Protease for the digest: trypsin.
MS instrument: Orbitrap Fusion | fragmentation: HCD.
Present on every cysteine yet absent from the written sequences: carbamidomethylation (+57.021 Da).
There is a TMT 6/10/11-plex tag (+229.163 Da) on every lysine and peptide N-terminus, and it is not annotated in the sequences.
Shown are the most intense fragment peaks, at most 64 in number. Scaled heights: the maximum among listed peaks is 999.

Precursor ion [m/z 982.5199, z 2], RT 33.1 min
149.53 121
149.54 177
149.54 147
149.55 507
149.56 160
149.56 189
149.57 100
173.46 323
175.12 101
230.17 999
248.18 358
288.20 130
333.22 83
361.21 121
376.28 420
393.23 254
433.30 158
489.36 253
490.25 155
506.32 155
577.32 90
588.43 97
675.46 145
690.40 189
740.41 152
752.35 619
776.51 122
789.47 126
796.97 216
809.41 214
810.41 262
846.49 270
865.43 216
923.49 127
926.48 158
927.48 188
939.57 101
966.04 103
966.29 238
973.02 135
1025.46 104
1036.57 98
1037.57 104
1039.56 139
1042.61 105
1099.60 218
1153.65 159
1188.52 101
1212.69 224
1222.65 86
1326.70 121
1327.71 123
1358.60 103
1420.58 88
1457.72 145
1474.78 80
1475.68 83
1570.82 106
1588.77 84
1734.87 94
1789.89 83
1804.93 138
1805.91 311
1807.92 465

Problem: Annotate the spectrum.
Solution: y1 (376.28); y2 (489.36); y3 (588.43); y4 (675.46); y5 (776.51); y6 (939.57); y7 (1099.60); y8 (1212.69); y9 (1327.71); y10 (1474.78); b1 (361.21); b2 (490.25); b4 (752.35); b5 (865.43); b6 (1025.46); b7 (1188.52); b10 (1475.68); b11 (1588.77); b9-H2O (1358.60); a1 (333.22); intact tag (230.17)

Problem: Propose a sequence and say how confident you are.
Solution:
* MEFDICYTSVLK (99%)

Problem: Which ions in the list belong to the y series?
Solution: y1, y2, y3, y4, y5, y6, y7, y8, y9 and y10.

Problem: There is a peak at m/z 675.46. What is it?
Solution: The peak at m/z 675.46 is y4: the last 4 residues (SVLK), charge 1+.

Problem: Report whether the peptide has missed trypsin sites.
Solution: No missed cleavages.

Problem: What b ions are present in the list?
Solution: b1, b2, b4, b5, b6, b7, b10 and b11.